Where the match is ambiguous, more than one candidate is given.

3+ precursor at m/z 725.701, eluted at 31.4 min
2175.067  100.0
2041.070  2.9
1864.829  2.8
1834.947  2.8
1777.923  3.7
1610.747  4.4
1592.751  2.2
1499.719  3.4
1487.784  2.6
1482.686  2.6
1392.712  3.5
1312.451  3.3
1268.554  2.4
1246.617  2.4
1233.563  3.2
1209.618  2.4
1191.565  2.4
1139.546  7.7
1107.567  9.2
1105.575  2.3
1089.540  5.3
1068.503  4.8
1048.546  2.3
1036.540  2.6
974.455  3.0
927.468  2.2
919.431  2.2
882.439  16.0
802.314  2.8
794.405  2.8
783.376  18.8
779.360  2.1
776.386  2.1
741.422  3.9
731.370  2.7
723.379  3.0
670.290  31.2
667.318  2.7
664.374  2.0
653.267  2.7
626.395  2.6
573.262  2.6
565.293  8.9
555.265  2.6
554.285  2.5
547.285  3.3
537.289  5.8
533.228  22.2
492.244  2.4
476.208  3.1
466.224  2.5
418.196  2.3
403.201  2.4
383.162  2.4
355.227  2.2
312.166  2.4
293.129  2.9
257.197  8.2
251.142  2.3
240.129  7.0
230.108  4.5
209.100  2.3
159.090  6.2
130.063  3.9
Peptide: [-17.0265]-QPEKVQTLEAWVIHGGRED - almost certain, 99%
Mods: cyclisation to pyroglutamate on the N-terminus
Chemical formula: C96H147N27O31
Share of listed intensity explained: 67%
Backbone bonds with an ion: 10 of 18
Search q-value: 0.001
Organism: Homo sapiens
Observed mass: 2174.081 Da
Residues the ladder does not order: Q1-K4, Q6-T7, L8-E9, G16-D19
Marked peaks: imm. W (159.090), b4+ (466.224), y4+ (476.208), y5+ (533.228), b5-H2O+ (547.285), b10++ (554.285), b5+ (565.293), y6-NH3+ (653.267), y6+ (670.290), b7-H2O+ (776.386), y7+ (783.376), b7+ (794.405), y8+ (882.439), b9+ (1036.540), y9+ (1068.503), b10-H2O+ (1089.540), b10+ (1107.567), y10+ (1139.546), b12+ (1392.712), b13-H2O+ (1487.784), y14-H2O+ (1592.751), precursor+ (2175.067)

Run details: The sample analysed here came from Homo sapiens. The sample: run type: fraction series; strain: IHW09061; material: HLA-homozygous B lymphoblastoid cells; medium: RPMI with 15% fetal bovine serum and sodium pyruvate; extract: HLA-DQ-bound peptides (SPVL3 antibody affinity eluate); fraction: RP-HPLC fraction 23. Protease digestion: not performed. Recorded on TripleTOF 5600.